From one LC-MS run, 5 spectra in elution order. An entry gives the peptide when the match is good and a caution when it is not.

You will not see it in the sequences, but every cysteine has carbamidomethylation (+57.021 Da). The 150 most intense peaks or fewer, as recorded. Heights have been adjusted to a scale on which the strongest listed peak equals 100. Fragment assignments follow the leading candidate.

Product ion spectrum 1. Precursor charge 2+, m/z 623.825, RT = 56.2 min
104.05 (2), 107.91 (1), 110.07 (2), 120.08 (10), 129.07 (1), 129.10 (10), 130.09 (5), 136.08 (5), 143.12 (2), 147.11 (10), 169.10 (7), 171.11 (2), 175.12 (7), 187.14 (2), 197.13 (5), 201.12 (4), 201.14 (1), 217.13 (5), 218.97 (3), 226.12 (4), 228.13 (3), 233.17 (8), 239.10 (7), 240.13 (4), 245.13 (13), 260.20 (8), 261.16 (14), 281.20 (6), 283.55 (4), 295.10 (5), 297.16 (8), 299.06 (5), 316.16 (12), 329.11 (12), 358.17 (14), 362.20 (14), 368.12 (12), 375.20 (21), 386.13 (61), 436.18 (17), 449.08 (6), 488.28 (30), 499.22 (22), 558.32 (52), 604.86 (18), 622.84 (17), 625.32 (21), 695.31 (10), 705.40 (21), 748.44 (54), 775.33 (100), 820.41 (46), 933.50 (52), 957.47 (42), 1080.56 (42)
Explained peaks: y1 +K = 147.11, y2 +N = 261.16, y3 +N = 375.20, y4 +I = 488.28, y6 +FI = 748.44, b3 +[Formyl]-EGN = 329.11, b4 +G = 386.13, b5 +L = 499.22, y1-H2O = 129.10, y1-NH3 = 130.09, y3-NH3 = 358.17, b4-H2O = 368.12, imm(F) = 120.08
Ranked matches:
1. [Formyl]-EGNGLFIINNK, probability 0.90

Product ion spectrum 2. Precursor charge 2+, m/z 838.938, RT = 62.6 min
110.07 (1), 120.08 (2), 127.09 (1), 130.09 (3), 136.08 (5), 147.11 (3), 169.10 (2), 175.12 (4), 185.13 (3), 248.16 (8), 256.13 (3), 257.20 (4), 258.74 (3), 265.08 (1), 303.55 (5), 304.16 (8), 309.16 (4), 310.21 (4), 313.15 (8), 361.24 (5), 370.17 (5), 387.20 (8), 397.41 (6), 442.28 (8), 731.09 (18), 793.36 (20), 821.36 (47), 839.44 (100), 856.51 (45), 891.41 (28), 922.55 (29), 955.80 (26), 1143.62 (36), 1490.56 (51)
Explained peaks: y1 +K = 147.11, y2 +T = 248.16, y3 +L = 361.24, y8 = 856.51, b3 +[Formyl]-GGL = 256.13, b4 +G = 313.15, b5 +G = 370.17, b8 +CKY = 821.36, y1-NH3 = 130.09, a8 = 793.36, internal-PLV = 310.21, imm(Y) = 136.08
Ranked matches:
1. [Formyl]-GGLGGCKYPLVADLTK, probability 0.35

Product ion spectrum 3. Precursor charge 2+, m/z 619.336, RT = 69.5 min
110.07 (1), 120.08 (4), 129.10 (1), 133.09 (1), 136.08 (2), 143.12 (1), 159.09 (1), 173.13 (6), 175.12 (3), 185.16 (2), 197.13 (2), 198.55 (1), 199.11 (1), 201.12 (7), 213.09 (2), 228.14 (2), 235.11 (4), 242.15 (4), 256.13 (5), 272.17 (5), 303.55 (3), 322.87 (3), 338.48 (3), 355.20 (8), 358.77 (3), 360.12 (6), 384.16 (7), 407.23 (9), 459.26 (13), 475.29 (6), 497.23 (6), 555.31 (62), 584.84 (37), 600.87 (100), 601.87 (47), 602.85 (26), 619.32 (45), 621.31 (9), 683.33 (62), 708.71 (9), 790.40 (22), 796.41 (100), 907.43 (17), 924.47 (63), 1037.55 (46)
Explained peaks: y1 +R = 175.12, y2 +P = 272.17, y6 = 683.33, y7 +L = 796.41, y8 +Q = 924.47, y9 +L = 1037.55, b2 +SL = 201.12, a2 = 173.13, internal-LQ = 242.15, imm(W) = 159.09
Ranked matches:
1. SLLQLGD[Dehydrated]AWPR, probability 0.85

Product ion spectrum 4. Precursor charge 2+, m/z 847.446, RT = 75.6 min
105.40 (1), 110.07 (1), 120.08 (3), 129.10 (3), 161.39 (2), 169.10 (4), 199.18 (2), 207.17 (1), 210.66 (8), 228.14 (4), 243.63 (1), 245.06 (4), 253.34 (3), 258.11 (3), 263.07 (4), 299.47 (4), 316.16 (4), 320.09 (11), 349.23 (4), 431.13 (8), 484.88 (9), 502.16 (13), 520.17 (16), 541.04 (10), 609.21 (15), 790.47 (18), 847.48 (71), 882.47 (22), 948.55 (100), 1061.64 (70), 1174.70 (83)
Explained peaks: y8 = 948.55, y9 +I = 1061.64, y10 +L = 1174.70, b2 +[Formyl]-SM[Oxidation] = 263.07, b3 +G = 320.09, b5 +EA = 520.17, b2-H2O = 245.06, b4-H2O = 431.13, b5-H2O = 502.16, internal-GEA = 258.11
Ranked matches:
1. [Formyl]-SM[Oxidation]GEALITPTVIYVR, probability 0.40

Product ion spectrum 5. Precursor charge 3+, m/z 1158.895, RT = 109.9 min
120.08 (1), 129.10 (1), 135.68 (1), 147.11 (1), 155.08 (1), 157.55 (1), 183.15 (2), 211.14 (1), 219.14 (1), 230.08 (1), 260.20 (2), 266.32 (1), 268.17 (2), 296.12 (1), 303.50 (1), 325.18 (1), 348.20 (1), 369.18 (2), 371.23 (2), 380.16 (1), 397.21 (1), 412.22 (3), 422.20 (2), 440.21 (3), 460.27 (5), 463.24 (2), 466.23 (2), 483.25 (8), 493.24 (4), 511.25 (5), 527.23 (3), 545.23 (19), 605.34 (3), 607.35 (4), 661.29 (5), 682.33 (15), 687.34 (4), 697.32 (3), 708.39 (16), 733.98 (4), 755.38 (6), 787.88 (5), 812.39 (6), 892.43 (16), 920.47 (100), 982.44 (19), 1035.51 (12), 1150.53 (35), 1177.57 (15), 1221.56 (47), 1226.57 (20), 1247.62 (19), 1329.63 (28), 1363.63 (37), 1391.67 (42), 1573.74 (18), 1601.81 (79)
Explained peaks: y1 +K = 147.11, y2 +L = 260.20, y4 +AE = 460.27, y5 +F = 607.35, y6 +T = 708.39, y7^2 +D = 412.22, y8 +P = 920.47, y9 +D = 1035.51, y10 +D = 1150.53, y11 +A = 1221.56, y13 +GL = 1391.67, y15 +PL = 1601.81, b6 = 511.25, b8 +GE = 697.32, b11 +GLD = 982.44, b14 +PLH = 1329.63, y1-H2O = 129.10, y3-H2O = 371.23, y13-H2O^2 = 687.34, b5-H2O = 380.16, b6-H2O = 493.24, a6 = 483.25, internal-GP = 155.08, internal-PL-CO = 183.15, internal-PL = 211.14, internal-N[Deamidated]GG = 230.08, internal-GPL = 268.17, internal-GGPL = 325.18, internal-PLGE = 397.21, internal-PGGAFD = 545.23, internal-PDTFAE = 661.29, imm(F) = 120.08
Ranked matches:
1. AN[Deamidated]GGPLGEGLDPLHPGGAFDPLGLADDPDTFAELK, probability 0.85

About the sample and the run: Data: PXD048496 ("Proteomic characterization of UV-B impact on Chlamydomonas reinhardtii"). The origin of the sample is Chlamydomonas reinhardtii. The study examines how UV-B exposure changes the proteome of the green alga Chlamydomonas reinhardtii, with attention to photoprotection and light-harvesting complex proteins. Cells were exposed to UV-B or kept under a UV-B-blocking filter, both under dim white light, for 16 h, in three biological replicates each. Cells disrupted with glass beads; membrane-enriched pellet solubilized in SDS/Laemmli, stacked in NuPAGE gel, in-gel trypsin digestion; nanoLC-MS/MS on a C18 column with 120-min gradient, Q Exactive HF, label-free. Proteins were subjected to digestion with trypsin. Mass spectrometer used: Q Exactive HF.